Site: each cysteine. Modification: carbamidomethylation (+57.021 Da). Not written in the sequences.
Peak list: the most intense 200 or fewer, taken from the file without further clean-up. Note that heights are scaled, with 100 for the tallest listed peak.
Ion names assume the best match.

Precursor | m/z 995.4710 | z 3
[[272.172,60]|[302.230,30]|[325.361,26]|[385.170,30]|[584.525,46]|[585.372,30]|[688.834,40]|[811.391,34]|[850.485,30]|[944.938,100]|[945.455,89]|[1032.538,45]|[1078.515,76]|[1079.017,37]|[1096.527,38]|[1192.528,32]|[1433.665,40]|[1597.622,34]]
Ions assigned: 272.172 (y2 +PR); 585.372 (y4 +K(+72.02)L); 1032.538 (y9); 688.834 (y12(2+) +PSC); 1433.665 (y13 +G); 944.938 (y18(2+)); 1078.515 (y21(2+) +PGI); 1096.527 (b12); 385.170 (internal PTGE); 1079.017 (y21(2+) 13C)
Plausible peptides:
* GTEAGQVGEPGIPTGEAGPSCSSASDK(+72.02)LPR, 0.35

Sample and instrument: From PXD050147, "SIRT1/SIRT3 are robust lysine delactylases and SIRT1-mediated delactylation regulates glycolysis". The material is from Homo sapiens. Sample details: strain: HepG2; material: cells; health: hepatoblastoma; genotype: SIRT1 knockout; extract: lysine lactylation peptide enrichment (pan anti-Kla). Proteolysis was carried out with trypsin. Spectra from Q Exactive HF, fragmentation method HCD.